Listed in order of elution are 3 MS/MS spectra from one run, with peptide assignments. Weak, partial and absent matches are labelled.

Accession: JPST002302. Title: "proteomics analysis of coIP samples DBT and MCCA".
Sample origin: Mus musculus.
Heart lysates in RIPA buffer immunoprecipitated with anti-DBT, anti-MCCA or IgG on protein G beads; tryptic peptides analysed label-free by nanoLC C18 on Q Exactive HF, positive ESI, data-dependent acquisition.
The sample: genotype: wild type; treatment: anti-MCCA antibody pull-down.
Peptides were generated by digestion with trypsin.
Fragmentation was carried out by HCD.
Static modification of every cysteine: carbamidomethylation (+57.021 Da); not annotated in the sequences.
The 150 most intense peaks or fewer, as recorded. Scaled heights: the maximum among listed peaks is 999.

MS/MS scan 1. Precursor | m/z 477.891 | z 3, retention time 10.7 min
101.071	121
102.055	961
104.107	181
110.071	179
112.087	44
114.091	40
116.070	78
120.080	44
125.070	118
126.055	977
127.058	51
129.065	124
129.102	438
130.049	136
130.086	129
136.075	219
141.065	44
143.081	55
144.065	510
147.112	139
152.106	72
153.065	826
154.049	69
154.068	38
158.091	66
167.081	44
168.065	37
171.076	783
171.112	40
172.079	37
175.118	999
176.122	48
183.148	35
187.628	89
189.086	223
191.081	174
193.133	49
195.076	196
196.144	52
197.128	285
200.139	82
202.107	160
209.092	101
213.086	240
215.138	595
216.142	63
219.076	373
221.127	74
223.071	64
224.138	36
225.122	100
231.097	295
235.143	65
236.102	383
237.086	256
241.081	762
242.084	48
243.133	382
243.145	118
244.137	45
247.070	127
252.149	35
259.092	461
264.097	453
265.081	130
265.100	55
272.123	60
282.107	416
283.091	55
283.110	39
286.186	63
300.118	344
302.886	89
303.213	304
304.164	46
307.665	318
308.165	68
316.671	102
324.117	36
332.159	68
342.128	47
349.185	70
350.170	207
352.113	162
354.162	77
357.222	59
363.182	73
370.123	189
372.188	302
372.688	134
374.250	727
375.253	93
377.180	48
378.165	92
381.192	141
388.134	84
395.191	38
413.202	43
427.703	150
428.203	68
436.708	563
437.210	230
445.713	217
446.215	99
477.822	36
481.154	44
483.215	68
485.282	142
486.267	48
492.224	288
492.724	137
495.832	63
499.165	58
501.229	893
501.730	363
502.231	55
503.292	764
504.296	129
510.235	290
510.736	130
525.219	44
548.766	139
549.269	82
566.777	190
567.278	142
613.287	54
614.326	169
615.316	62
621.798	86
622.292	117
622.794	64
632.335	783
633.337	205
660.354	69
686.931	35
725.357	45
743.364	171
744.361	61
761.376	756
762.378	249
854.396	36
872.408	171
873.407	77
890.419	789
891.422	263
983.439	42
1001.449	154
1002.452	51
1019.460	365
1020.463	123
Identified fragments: 175.118 -> y1+, 303.213 -> y2+, 374.250 -> y3+, 187.628 -> y3++, 503.292 -> y4+, 252.149 -> y4++, 632.335 -> y5+, 316.671 -> y5++, 761.376 -> y6+, 381.192 -> y6++, 890.419 -> y7+, 445.713 -> y7++, 1019.460 -> y8+, 510.235 -> y8++, 566.777 -> y9++, 300.118 -> b2+, 413.202 -> b3+, 158.091 -> y1-NH3+, 286.186 -> y2-NH3+, 357.222 -> y3-NH3+, 485.282 -> y4-H2O+, 486.267 -> y4-NH3+, 243.145 -> y4-H2O++, 614.326 -> y5-H2O+, 307.665 -> y5-H2O++, 743.364 -> y6-H2O+, 372.188 -> y6-H2O++, 872.408 -> y7-H2O+, 436.708 -> y7-H2O++, 1001.449 -> y8-H2O+, 501.229 -> y8-H2O++, 621.798 -> y10-H2O++, 622.292 -> y10-NH3++, 282.107 -> b2-H2O+, 283.091 -> b2-NH3+, 395.191 -> b3-H2O+, 525.219 -> b4-NH3+, 144.065 -> a1+, 272.123 -> a2+, 200.139 -> int AK, 215.138 -> int LE-CO, 225.122 -> int LE-H2O, 231.097 -> int EE-CO, 241.081 -> int EE-H2O, 243.133 -> int LE, 259.092 -> int EE, 370.123 -> int EEE-H2O, 388.134 -> int EEE, 101.071 -> Imm-Q, 102.055 -> Imm-E, 112.087 -> Imm-R-NH3, 176.122 -> y1+ isotope, 216.142 -> int LE-CO isotope, 242.084 -> int EE-H2O isotope, 244.137 -> int LE isotope, 283.110 -> b2-H2O+ isotope, 308.165 -> y5-H2O++ isotope, 372.688 -> y6-H2O++ isotope, 375.253 -> y3+ isotope, 437.210 -> y7-H2O++ isotope, 446.215 -> y7++ isotope, 501.730 -> y8-H2O++ isotope, 502.231 -> y8-H2O++ 2nd isotope, 504.296 -> y4+ isotope, 510.736 -> y8++ isotope, 567.278 -> y9++ isotope, 622.794 -> y10-NH3++ isotope, 633.337 -> y5+ isotope, 744.361 -> y6-H2O+ isotope, 762.378 -> y6+ isotope, 873.407 -> y7-H2O+ isotope, 891.422 -> y7+ isotope, 1002.452 -> y8-H2O+ isotope, 1020.463 -> y8+ isotope
Sequence: [Acetyl]-EQLEEEEEAKR
Match probability: 0.90
Modified residues: acetylation on the N-terminus | Molecular formula: C58H94N16O26 | Calculated monoisotopic mass: 1430.6525 Da | Matched intensity: 63% | Backbone bonds with an ion: 9 of 10 | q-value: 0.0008 | Neutral mass: 1430.651 Da | Order not fixed by the main ion series: E1-Q2

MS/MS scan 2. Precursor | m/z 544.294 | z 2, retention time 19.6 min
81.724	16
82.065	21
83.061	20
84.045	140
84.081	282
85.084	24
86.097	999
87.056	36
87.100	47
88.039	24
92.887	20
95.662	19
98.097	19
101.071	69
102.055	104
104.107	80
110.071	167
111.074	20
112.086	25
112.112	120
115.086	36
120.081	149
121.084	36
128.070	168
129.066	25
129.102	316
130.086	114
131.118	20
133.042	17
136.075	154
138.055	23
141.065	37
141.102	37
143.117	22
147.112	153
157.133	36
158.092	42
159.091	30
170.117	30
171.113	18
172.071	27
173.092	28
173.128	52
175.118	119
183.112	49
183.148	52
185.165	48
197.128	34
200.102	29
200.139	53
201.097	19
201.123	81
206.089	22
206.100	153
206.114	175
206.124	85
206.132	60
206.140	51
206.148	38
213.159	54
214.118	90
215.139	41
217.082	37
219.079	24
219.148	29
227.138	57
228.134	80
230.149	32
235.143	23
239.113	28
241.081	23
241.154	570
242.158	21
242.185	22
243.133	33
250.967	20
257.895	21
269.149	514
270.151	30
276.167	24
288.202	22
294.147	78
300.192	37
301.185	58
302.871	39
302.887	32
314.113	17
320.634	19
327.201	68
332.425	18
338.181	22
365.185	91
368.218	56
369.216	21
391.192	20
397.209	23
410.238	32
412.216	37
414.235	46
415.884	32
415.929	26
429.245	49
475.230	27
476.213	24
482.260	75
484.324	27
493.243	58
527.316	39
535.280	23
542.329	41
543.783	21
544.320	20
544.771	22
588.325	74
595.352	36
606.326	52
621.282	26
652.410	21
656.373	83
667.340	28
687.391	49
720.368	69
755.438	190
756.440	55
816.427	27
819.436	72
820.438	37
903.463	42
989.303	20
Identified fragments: 147.112 -> y1+, 294.147 -> y2+, 365.185 -> y3+, 493.243 -> y4+, 606.326 -> y5+, 720.368 -> y6+, 819.436 -> y7+, 269.149 -> b2+, 368.218 -> b3+, 482.260 -> b4+, 129.102 -> y1-H2O+, 130.086 -> y1-NH3+, 230.149 -> y2-CH4SO+, 301.185 -> y3-CH4SO+, 429.245 -> y4-CH4SO+, 475.230 -> y4-H2O+, 476.213 -> y4-NH3+, 542.329 -> y5-CH4SO+, 656.373 -> y6-CH4SO+, 755.438 -> y7-CH4SO+, 112.112 -> a1+, 241.154 -> a2+, 327.201 -> int VNL, 84.045 -> Imm-E-H2O, 84.081 -> Imm-K-NH3, 86.097 -> Imm-L/I, 87.056 -> Imm-N, 101.071 -> Imm-Q, 102.055 -> Imm-E, 85.084 -> Imm-K-NH3 isotope, 87.100 -> Imm-L/I isotope, 242.158 -> a2+ isotope, 270.151 -> b2+ isotope, 756.440 -> y7-CH4SO+ isotope, 820.438 -> y7+ isotope
Sequence: [Delta:H(2)C(2)]-LEVNLQAM[Oxidation]K
Match probability: 0.90
Modified residues: an acetaldehyde adduct on the N-terminus and oxidation on M8 | Calculated monoisotopic mass: 1086.5743 Da | Matched intensity: 54% | Backbone bonds with an ion: 7 of 8 | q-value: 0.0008 | Neutral mass: 1086.573 Da | Order not fixed by the main ion series: L1-E2

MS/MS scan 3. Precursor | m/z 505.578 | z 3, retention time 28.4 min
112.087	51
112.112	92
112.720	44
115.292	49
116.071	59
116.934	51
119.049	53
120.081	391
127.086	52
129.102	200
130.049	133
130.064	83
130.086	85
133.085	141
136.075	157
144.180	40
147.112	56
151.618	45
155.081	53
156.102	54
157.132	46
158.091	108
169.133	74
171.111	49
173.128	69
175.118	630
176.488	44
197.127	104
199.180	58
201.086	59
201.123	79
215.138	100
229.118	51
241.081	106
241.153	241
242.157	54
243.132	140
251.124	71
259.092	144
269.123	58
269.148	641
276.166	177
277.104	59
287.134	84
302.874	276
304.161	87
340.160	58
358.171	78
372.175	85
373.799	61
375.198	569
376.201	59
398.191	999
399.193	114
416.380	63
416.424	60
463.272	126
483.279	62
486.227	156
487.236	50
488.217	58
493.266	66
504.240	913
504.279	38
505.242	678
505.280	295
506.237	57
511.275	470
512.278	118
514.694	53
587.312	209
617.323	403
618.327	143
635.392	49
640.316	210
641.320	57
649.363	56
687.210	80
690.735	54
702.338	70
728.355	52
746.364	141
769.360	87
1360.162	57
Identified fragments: 175.118 -> y1+, 304.161 -> y2+, 375.198 -> y3+, 617.323 -> y5+, 746.364 -> y6+, 269.148 -> b2+, 398.191 -> b3+, 511.275 -> b4+, 640.316 -> b5+, 769.360 -> b6+, 158.091 -> y1-NH3+, 287.134 -> y2-NH3+, 358.171 -> y3-NH3+, 486.227 -> y4-H2O+, 728.355 -> y6-H2O+, 493.266 -> b4-H2O+, 112.112 -> a1+, 241.153 -> a2+, 483.279 -> a4+, 201.086 -> int EA, 215.138 -> int EL-CO, 241.081 -> int EE-H2O, 243.132 -> int EL, 259.092 -> int EE, 372.175 -> int EEL, 112.087 -> Imm-R-NH3, 242.157 -> a2+ isotope, 376.201 -> y3+ isotope, 399.193 -> b3+ isotope, 512.278 -> b4+ isotope, 618.327 -> y5+ isotope, 641.320 -> b5+ isotope
Sequence: [Delta:H(2)C(2)]-IEELEEEIEAER
Match probability: 0.45
Alternatives: [Delta:H(2)C(2)]-IEELEEELEAER, 0.45
Neutral mass: 1513.712 Da